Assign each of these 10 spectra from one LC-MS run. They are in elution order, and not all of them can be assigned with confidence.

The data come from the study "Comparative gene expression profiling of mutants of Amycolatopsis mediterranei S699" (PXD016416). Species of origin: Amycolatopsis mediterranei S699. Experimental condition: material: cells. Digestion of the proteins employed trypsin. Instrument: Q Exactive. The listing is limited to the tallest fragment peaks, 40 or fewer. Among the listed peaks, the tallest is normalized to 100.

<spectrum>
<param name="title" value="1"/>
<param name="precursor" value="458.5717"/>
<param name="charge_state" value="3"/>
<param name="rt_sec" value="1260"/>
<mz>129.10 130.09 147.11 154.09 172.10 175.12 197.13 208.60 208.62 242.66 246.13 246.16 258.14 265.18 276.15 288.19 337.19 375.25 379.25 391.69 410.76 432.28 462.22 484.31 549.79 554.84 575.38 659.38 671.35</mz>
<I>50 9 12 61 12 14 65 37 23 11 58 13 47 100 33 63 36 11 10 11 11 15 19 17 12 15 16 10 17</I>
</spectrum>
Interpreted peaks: y1 +K at 147.11, y2 +E at 276.15, y4 +AD at 462.22, b5 at 671.35, b9^2+ at 549.79, y1-18 at 129.10, y1-17 at 130.09, y2-18 at 258.14, b6-17^2+ at 391.69
Ranked matches: {"KRQEEQIADEK": "fairly high"}

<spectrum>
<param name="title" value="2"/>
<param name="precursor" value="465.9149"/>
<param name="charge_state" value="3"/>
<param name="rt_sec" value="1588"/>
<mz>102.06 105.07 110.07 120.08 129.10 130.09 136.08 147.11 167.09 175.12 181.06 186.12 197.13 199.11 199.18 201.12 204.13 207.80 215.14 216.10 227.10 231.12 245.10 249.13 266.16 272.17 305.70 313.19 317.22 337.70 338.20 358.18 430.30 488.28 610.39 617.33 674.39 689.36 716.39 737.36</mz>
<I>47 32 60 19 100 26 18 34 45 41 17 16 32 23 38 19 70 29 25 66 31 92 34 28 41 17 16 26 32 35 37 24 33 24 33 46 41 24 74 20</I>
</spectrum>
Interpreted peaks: y1 +K at 147.11, y2 +G at 204.13, y3 +I at 317.22, y4 +I at 430.30, y6 +PM(ox) at 674.39, y6^2+ at 337.70, b2 +KH at 266.16, y1-18 at 129.10, y1-17 at 130.09, y2-18 at 186.12, y6-64 at 610.39, y6-64^2+ at 305.70, b2-17 at 249.13, int PM(ox)I at 358.18, immonium E at 102.06, immonium H at 110.07
Ranked matches: {"KHPETEPM(ox)IIGK": "high"}

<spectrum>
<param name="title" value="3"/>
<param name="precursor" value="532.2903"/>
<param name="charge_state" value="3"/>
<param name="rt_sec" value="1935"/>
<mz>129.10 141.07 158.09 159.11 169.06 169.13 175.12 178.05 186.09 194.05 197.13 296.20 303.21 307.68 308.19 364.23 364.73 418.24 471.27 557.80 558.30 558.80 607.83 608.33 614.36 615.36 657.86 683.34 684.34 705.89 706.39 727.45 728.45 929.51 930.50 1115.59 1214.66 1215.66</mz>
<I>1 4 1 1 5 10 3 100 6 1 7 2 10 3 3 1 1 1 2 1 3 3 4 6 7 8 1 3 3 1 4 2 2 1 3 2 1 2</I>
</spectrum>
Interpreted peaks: y1 +R at 175.12, y2 +K at 303.21, y3 +D at 418.24, y5 +PV at 614.36, y5^2+ at 307.68, y6 +L at 727.45, y6^2+ at 364.23, y8 +SD at 929.51, y10^2+ +GQ at 557.80, b2 +AN at 186.09, b2-17 at 169.06, a2 at 158.09
Ranked matches: {"ANPVVGQSDLPVDKR": "high"}

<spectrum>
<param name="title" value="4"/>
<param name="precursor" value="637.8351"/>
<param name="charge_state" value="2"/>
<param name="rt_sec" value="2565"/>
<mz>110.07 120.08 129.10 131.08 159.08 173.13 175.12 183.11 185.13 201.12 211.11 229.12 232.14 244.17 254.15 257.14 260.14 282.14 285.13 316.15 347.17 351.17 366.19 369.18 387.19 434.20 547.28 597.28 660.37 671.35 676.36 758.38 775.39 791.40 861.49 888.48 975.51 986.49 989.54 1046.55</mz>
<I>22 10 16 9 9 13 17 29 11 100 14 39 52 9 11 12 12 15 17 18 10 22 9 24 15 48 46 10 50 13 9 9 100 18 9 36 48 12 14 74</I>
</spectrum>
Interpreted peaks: y1 +R at 175.12, y2 +G at 232.14, y3 +D at 347.17, y4 +S at 434.20, y5 +I at 547.28, y6 +L at 660.37, y7 +D at 775.39, y8 +L at 888.48, y9 +S at 975.51, y10 +A at 1046.55, b2 +EV at 229.12, b4 +AS at 387.19, b2-18 at 211.11, b3-18 at 282.14, b4-18 at 369.18, a2 at 201.12, int AS-28 at 131.08, int AS at 159.08, int SLD at 316.15
Ranked matches: {"EVASLDLISDGR": "high"}

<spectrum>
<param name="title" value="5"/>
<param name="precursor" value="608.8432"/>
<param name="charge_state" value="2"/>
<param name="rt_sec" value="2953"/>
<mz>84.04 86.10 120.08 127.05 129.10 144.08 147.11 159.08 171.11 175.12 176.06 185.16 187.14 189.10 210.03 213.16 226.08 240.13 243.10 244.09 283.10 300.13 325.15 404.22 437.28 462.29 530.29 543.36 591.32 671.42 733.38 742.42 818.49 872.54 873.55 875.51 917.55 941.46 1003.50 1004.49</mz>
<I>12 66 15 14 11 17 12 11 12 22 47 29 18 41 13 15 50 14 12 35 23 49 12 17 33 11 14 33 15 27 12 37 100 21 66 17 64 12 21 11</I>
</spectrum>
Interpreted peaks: y1 +R at 175.12, y7 at 742.42, a2 at 187.14, immonium L/I at 86.10
Ranked matches: {"TIM(ox)LPLATNAR": "low"}

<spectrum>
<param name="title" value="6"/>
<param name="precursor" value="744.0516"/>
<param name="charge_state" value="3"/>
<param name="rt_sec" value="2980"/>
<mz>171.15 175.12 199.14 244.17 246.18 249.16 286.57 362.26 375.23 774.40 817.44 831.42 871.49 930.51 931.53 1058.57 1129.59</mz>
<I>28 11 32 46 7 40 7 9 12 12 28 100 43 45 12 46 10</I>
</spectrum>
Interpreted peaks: y2 +VK at 246.18, y3 +E at 375.23, y7 at 774.40, y8 +G at 831.42, y11 +GAV at 1058.57, y12 +A at 1129.59, b2 +VV at 199.14, a2 at 171.15
Ranked matches: {"VVASTDVWGSVAGAVGGENVEVK": "fairly high"}

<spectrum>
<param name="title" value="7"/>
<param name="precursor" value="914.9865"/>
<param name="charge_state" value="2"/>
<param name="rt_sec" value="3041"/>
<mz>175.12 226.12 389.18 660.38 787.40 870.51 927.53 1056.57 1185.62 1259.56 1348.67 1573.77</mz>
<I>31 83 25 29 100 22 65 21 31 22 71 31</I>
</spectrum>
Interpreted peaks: y1 +R at 175.12, y6 at 660.38, y8 +PI at 870.51, y9 +G at 927.53, y10 +E at 1056.57, y11 +E at 1185.62, y12 +Y at 1348.67, y14 +PQ at 1573.77, y14^2+ at 787.40, int PQ at 226.12, int PQY at 389.18
Ranked matches: {"VGVPQYEEGPIGPALFR": "high"}

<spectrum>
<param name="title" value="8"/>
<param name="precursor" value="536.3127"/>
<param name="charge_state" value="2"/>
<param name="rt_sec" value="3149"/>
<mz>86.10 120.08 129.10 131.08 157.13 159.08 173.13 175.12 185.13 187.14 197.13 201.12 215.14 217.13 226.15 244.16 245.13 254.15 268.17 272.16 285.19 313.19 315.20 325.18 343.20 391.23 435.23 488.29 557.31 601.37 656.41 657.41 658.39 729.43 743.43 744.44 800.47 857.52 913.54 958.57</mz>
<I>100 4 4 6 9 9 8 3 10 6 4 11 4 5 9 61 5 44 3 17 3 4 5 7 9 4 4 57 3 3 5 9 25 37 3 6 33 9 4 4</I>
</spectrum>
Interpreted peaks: y2 +PK at 244.16, y3 +F at 391.23, y4 +P at 488.29, y5 +I at 601.37, y6 +G at 658.39, y7 +A at 729.43, y8 +A at 800.47, y9 +L at 913.54, b2 +AS at 159.08, b3 +L at 272.16, b4 +A at 343.20, y1-18 at 129.10, y2-18 at 226.15, b3-18 at 254.15, b4-18 at 325.18, a2 at 131.08, a4 at 315.20, int LA-28 at 157.13, int SL-28 at 173.13, int LA at 185.13, int SL at 201.12, int PF-28 at 217.13, int PF at 245.13, int GIP at 268.17, int LAAG at 313.19, immonium L/I at 86.10, immonium F at 120.08
Ranked matches: {"ASLAAGIPFPK": "high"}

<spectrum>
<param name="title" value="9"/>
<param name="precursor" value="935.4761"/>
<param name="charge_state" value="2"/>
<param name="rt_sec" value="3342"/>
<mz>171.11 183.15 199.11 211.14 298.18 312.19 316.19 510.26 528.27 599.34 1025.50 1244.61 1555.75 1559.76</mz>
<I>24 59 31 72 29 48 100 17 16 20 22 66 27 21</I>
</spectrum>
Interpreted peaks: y3 +PLS at 316.19, y9 at 1025.50, b2 +TP at 199.11, b3 +L at 312.19, b5 +SE at 528.27, y3-18 at 298.18, b5-18 at 510.26, a2 at 171.11, int PL-28 at 183.15, int PL at 211.14
Ranked matches: {"TPLSEVAFLDHWGTPLS": "fairly high"}

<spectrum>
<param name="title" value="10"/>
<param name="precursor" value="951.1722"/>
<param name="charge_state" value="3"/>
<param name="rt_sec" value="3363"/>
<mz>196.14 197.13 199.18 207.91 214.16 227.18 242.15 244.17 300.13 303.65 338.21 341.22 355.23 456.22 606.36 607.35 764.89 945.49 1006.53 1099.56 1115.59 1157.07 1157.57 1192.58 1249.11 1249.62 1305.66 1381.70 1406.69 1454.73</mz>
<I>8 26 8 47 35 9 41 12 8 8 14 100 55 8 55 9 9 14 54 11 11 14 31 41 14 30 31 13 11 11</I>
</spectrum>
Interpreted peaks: y2 +PK at 244.17, y3 +P at 341.22, y6 +PPA at 606.36, y18^2+ at 1006.53, y20^2+ +AD at 1099.56, y21^2+ +D at 1157.07, y22^2+ +A at 1192.58, y23^2+ +L at 1249.11, y24^2+ +L at 1305.66, b2 +QL at 242.15, b3 +L at 355.23, b3-17 at 338.21, a2 at 214.16, p-17^3+ at 945.49, int LL-28 at 199.18, int LL at 227.18, y21^2+ 13C at 1157.57, y23^2+ 13C at 1249.62
Ranked matches: {"QLLLADADPAALLDRFETYEPPAPPK": "fairly high"}